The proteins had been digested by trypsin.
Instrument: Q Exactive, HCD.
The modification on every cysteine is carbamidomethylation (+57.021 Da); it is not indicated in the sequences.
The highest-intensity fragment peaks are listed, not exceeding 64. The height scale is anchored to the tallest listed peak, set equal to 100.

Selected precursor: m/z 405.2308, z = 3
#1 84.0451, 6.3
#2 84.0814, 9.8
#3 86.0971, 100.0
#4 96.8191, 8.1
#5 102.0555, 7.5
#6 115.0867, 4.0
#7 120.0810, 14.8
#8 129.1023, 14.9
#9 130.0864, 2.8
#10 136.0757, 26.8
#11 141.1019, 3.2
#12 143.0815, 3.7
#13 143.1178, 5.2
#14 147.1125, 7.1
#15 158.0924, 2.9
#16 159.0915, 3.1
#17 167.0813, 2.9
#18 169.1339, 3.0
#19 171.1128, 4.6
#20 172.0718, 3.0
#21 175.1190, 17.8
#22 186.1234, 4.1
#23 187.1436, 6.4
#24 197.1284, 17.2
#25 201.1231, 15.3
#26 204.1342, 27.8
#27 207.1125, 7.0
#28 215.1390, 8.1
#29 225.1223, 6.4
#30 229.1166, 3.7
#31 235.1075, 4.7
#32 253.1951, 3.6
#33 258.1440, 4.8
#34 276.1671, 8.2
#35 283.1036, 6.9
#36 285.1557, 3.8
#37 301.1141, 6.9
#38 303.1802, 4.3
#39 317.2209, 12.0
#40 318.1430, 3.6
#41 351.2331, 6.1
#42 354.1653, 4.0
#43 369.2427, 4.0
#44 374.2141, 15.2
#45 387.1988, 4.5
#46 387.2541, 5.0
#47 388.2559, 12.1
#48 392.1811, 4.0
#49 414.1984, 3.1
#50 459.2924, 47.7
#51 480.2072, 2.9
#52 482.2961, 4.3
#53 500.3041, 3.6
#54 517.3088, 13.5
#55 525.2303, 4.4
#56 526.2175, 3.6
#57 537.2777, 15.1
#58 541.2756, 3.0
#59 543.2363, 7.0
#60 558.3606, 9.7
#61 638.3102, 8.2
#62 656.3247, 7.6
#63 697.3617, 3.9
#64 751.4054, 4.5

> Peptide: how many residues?
Peptide length = 12 residues.

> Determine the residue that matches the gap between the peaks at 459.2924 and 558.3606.
Difference 99.0682, in line with valine (V) (residue mass 99.0684).

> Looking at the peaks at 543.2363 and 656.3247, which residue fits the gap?
The interval measures 113.0884 and matches leucine or isoleucine (L/I), residue mass 113.0841.

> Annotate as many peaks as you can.
147.1125	y1 +K
204.1342	y2 +G
317.2209	y3 +I
388.2559	y4 +A
459.2924	y5 +A
558.3606	y6 +V
543.2363	b5
656.3247	b6 +L
129.1023	y1-H2O
130.0864	y1-NH3
186.1234	y2-H2O
225.1223	b2-H2O
354.1653	b3-H2O
525.2303	b5-H2O
526.2175	b5-NH3
638.3102	b6-H2O
102.0555	a1
215.1390	a2
115.0867	int(AA-CO)
143.0815	int(AA)
143.1178	int(VA-CO)
171.1128	int(VA)
172.0718	int(GN)
283.1036	int(EGN-H2O)
285.1557	int(GNL)
301.1141	int(EGN)
414.1984	int(LEGN)
84.0451	immonium E-H2O
84.0814	immonium K-NH3
86.0971	immonium L/I

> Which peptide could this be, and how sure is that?
1) ELEGNLVAAIGK, probability 99%

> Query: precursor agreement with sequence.
We calculate m/z 405.2311, so the error is -0.7 ppm.

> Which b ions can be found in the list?
b5 and b6.

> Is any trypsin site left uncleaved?
No site was missed.